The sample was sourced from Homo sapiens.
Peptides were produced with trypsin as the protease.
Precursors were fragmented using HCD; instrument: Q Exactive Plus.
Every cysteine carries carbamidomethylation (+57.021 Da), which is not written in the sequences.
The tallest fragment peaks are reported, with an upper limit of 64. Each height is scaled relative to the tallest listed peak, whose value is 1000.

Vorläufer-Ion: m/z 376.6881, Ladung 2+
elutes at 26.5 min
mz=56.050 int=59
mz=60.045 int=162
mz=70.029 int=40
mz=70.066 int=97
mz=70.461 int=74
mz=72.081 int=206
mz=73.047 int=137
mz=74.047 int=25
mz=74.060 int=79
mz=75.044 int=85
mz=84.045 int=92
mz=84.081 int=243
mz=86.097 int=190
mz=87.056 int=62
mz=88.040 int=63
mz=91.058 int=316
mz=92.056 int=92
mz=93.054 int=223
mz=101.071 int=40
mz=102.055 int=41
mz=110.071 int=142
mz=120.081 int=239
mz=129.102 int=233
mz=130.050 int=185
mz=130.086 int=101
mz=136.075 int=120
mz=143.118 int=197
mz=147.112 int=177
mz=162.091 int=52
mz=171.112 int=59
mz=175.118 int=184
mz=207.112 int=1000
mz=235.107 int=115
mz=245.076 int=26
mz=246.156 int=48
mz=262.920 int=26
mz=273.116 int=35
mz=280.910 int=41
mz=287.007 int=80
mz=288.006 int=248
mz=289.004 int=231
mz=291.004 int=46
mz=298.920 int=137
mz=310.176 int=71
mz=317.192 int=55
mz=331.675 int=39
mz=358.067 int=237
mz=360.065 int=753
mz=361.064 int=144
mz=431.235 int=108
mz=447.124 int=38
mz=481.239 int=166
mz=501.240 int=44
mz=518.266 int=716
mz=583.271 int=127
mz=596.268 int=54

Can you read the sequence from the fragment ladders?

A neutral mass of 751.362 Da follows from the precursor at m/z 376.6881 with charge 2+.

The y ions, taken from the C-terminus, build up from water plus a proton (19.018):
y1 175.118: +156.100 = R
y2 246.156: +71.038 = A
y3 317.192: +71.036 = A
y4 431.235: +114.043 = N
y5 518.266: +87.031 = S
What remains between the final y ion and the whole peptide (MH+)? 234.10 = a gap that may be A + Y, or F + S, or H + P (this step gives no order)

That gives (234.10 Da)SNAAR; these steps do not settle the rest.

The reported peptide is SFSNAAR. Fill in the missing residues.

- SF: calculated 234.100, observed 234.10
Total: 751.361 Da calculated, 751.362 Da from the precursor.

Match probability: 99%
Fragment assignments:
a1	60.045
immonium N	87.056
immonium F	120.081
y1	175.118
a2	207.112
b2	235.107
y2	246.156
int. SNA	273.116
y3	317.192
y4	431.235
y5-NH3	501.240
y5	518.266